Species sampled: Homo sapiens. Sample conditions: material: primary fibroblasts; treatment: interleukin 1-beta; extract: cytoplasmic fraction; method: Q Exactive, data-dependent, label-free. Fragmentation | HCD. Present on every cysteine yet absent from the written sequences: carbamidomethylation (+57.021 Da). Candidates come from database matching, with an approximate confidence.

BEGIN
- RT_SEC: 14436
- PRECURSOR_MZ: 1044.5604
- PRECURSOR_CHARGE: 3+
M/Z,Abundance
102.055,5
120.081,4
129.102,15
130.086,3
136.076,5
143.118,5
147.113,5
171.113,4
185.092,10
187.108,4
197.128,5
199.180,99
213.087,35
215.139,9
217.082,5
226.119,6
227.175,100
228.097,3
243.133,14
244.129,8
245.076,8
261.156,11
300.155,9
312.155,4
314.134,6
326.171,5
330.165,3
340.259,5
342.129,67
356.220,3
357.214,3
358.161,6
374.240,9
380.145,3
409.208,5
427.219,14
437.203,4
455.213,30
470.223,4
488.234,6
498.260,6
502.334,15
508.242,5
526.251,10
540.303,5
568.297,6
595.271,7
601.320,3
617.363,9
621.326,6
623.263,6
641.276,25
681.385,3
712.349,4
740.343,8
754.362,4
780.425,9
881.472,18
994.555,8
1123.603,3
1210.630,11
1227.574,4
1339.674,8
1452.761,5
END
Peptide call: LLLPDEIADVSTGLELLESEITYDKLNK 99%
PTMs: none; Formula: C140H231N31O49; Precursor error: +1.8 ppm; Bonds covered: 15 of 27; From protein: Plasminogen activator inhibitor 2 (SERPINB2, P05120); Position in protein: 266-293; Taxon: Homo sapiens; Precursor neutral mass: 3130.659 Da; Order not fixed by the main ion series: P4-E6, I7-L16
Marked peaks: 147.113 y1, 261.156 y2, 374.240 y3, 502.334 y4, 617.363 y5, 780.425 y6, 881.472 y7, 994.555 y8, 1123.603 y9, 1210.630 y10, 1339.674 y11, 1452.761 y12, 227.175 b2, 340.259 b3, 681.385 b6, 129.102 y1-H2O, 130.086 y1-NH3, 244.129 y2-NH3, 357.214 y3-NH3, 199.180 a2, 143.118 int. GL-CO, 171.113 int. GL, 185.092 int. PD-CO, 187.108 int. VS, 197.128 int. IT-H2O, 213.087 int. PD, 215.139 int. IT, 217.082 int. ES, 243.133 int. EI, 245.076 int. DE, 300.155 int. IAD, 312.155 int. LES-H2O, 326.171 int. LPD, 330.165 int. LES, 342.129 int. PDE, 356.220 int. LEL, 358.161 int. DEI, 380.145 int. TYD, 455.213 int. LPDE, 508.242 int. TYDK, 526.251 int. PDEIA, 641.276 int. PDEIAD, 102.055 imm E, 136.076 imm Y